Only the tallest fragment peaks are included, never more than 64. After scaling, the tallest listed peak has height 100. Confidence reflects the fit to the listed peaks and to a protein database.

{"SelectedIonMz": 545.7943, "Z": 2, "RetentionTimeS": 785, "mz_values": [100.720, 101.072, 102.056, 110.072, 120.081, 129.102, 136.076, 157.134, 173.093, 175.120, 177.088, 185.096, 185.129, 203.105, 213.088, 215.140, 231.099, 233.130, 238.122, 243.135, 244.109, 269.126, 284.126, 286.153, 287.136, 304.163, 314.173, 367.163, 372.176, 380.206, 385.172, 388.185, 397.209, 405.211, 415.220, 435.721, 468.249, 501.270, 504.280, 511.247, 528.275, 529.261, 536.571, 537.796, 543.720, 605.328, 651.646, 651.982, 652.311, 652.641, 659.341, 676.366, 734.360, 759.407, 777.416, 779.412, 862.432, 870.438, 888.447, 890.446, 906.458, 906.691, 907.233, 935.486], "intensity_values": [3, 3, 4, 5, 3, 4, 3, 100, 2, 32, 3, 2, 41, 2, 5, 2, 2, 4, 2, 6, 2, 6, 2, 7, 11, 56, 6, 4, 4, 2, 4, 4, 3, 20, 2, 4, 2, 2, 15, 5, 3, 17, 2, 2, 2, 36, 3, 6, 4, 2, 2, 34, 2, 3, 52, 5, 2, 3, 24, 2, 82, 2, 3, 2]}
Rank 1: AIETATVTER (high)
PTMs: none; Molecular formula: C45H79N13O18; Theoretical neutral mass: 1089.5666 Da; Matched intensity: 82%; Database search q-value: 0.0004; From protein: Heterodisulfide reductase subunit A (SAMN02745219_00919, A0A1M6DHM5); Protein positions: 399-408; Measured neutral mass: 1089.574 Da
Marked peaks: 157.13 -> a2 | 906.46 -> y8 | 304.16 -> y2 | 777.42 -> y7 | 185.13 -> b2 | 605.33 -> y5 | 676.37 -> y6 | 175.12 -> y1 | 888.45 -> y8-H2O | 405.21 -> y3 | 504.28 -> y4 | 287.14 -> y2-NH3 | 286.15 -> y2-H2O | 243.14 -> int IE | 314.17 -> b3 | 213.09 -> int ET-H2O | 102.06 -> Imm-E | 388.19 -> y3-NH3 | 759.41 -> y7-H2O | 397.21 -> b4-H2O | 468.25 -> b5-H2O | 231.10 -> int ET | 215.14 -> int IE-CO | 173.09 -> int TA | 380.21 -> y7-H2O++ | 501.27 -> y9-H2O++ | 659.34 -> y6-NH3 | 415.22 -> b4 | 203.11 -> int ET-CO

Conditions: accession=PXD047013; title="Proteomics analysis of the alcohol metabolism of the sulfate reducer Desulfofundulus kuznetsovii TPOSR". Derived from Desulfofundulus sp. TPOSR. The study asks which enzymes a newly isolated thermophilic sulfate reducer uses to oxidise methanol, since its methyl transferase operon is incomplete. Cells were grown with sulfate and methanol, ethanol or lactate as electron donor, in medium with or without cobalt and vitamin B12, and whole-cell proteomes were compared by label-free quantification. Experimental condition: strain: TPOSR (DSM 110707); genome: GCF_011393055.1; material: cells; treatment: methanol (20 mM) as electron donor; time: mid-exponential phase. The protease here was trypsin. For these measurements the instrument was Orbitrap Exploris 480 and fragmentation was done by HCD.